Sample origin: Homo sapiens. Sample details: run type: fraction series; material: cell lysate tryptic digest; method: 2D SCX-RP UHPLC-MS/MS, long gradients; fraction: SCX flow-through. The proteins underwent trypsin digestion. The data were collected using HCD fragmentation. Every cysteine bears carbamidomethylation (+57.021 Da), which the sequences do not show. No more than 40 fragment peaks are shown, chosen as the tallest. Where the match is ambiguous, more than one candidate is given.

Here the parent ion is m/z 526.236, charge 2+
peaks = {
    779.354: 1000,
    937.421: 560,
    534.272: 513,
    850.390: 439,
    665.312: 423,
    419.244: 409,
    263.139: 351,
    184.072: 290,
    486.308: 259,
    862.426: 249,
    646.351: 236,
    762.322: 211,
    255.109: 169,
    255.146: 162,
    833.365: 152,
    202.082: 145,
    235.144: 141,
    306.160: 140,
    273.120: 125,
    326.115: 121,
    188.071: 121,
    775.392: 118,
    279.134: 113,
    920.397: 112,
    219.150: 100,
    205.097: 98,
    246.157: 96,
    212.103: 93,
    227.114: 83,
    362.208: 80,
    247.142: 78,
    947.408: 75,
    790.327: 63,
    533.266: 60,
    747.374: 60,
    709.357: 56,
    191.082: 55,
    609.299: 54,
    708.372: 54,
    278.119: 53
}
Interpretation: (+43.01)-ASANMDLMR
Match confidence: high, 99%
Calculated monoisotopic mass: 1050.4586 Da; Explained intensity: 61%; Source protein: Cytosol aminopeptidase (LAP3, P28838); Taxon: Homo sapiens; Neutral mass: 1050.457 Da; Residues the ladder does not order: M8-R9
Ions assigned: 779.354 is y6, 937.421 is y8, 534.272 is y4, 850.390 is y7, 665.312 is y5, 419.244 is y3, 184.072 is b2-H2O, 762.322 is y6-NH3, 255.109 is b3-H2O, 833.365 is y7-NH3, 202.082 is b2, 306.160 is y2, 273.120 is b3, 920.397 is y8-NH3